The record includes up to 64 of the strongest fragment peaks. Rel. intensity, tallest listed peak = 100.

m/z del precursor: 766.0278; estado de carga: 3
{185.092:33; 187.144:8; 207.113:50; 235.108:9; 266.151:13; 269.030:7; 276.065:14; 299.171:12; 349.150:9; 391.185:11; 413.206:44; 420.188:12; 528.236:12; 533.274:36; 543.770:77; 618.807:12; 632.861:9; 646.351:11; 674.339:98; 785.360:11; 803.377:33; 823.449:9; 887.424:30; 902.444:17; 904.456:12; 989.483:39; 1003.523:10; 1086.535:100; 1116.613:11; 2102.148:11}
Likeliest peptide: AYGGALIC[Carbamidomethyl]DSTTPSVEPSVEDK (confidence 99%)
PTMs: carbamidomethylation on C8; Formula: C97H154N24O38S; Intensity explained: 81%; Bond coverage: 11 of 21; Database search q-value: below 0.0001; Organism: Escherichia coli; Measured neutral mass: 2295.062 Da; Order taken from the database: A1-Y2, C8-T12, P17-V19, E20-K22
Interpreted peaks:
y(10)	1086.54
y(6)	674.34
y(10)++	543.77
a(2)	207.11
internal PSVE	413.21
y(9)	989.48
b(6)	533.27
y(7)	803.38
internal PS	185.09
y(8)	902.44
internal C[Carbamidomethyl]D	276.07
internal GGAL	299.17
b(5)	420.19
b(7)	646.35
y(7)-H2O	785.36
y(3)	391.19
b(2)	235.11
b(4)	349.15

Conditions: The study covers Escherichia coli and Bacillus subtilis subsp. subtilis 6051-HGW. Benchmark for protein-based stable isotope probing: Escherichia coli and Bacillus subtilis pure cultures were grown to saturation labeling with glucose in which 0 to 10% was replaced by single-carbon labeled 13C2 glucose (eight levels, triplicate cultures). Proteomes were measured to test algorithms estimating 13C content of peptides. Recorded for this sample: strain: K12; material: cells; medium: M9 minimal medium with glucose; treatment: glucose-2-13C labeling; dose: 0% 13C2 glucose (natural abundance). The enzyme used for digestion was trypsin. Fragmentation was carried out by HCD, with Q Exactive Plus as the instrument.